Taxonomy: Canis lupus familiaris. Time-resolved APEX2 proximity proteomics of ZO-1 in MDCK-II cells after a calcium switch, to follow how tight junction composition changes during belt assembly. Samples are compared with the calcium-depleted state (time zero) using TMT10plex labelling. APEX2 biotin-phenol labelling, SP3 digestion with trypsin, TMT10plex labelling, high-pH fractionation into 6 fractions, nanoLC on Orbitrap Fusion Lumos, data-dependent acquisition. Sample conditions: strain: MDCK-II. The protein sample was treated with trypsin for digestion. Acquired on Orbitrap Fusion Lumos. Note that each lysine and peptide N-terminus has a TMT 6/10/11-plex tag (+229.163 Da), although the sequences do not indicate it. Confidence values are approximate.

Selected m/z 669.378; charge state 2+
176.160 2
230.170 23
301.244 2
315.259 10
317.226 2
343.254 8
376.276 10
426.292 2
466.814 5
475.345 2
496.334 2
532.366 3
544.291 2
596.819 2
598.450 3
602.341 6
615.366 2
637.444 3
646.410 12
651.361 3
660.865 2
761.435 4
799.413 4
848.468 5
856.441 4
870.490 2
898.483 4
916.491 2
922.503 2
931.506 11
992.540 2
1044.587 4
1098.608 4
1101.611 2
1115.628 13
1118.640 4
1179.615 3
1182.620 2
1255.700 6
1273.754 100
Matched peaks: y1+ +K 376.276; y2+ +V 475.345; y3+ +G 532.366; y4+ +N 646.410; y5+ +D 761.435; y6+ +S 848.468; b1+ +L 343.254; y7-CH4SO+ 931.506; b2-CH4SO+ 426.292; b6-CH4SO+ 799.413; b7-CH4SO+ 898.483; a1+ 315.259; precursor-NH3++ 660.865; cleaved tag 230.170
Best hit: LM(+15.99)SDNGVK
Posterior probability: 99%
Next best: none found
Modifications: oxidation on M2
Formula: C51[13C]8H102N12[15N]2O18S
Monoisotopic mass: 1336.7426 Da
Explained intensity: 35%
Bond coverage: 7 of 7
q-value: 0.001
Neutral mass: 1336.741 Da